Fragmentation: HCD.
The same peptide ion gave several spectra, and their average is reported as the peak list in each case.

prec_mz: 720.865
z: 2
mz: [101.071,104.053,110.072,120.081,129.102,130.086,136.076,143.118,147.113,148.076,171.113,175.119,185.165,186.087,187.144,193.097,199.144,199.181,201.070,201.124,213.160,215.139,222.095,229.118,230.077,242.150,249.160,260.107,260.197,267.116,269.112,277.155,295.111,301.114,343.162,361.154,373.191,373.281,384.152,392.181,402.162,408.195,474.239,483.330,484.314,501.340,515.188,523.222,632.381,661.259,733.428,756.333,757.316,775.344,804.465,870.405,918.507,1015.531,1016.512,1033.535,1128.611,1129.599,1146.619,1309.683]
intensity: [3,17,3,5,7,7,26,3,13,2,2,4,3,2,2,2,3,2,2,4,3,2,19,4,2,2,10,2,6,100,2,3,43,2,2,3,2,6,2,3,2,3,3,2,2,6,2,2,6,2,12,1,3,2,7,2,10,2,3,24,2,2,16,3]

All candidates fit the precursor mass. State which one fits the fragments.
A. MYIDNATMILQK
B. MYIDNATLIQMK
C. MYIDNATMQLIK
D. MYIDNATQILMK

C

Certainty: 0.99
Marked peaks: 147.113 = y1, 260.197 = y2, 373.281 = y3, 501.340 = y4, 632.381 = y5, 733.428 = y6, 804.465 = y7, 918.507 = y8, 1033.535 = y9, 1146.619 = y10, 1309.683 = y11, 295.111 = b2, 408.195 = b3, 523.222 = b4, 129.102 = y1-H2O, 130.086 = y1-NH3, 483.330 = y4-H2O, 484.314 = y4-NH3, 1015.531 = y9-H2O, 1016.512 = y9-NH3, 1128.611 = y10-H2O, 1129.599 = y10-NH3, 267.116 = a2, 186.087 = int(NA), 201.124 = int(ID-CO), 229.118 = int(ID), 230.077 = int(DN), 242.150 = int(QL), 249.160 = int(YI-CO), 260.107 = int(MQ), 277.155 = int(YI), 301.114 = int(DNA), 343.162 = int(IDN), 361.154 = int(TMQ), 373.191 = int(MQL), 392.181 = int(YID), 402.162 = int(DNAT), 474.239 = int(TMQL), 101.071 = Q immonium, 104.053 = M immonium, 136.076 = Y immonium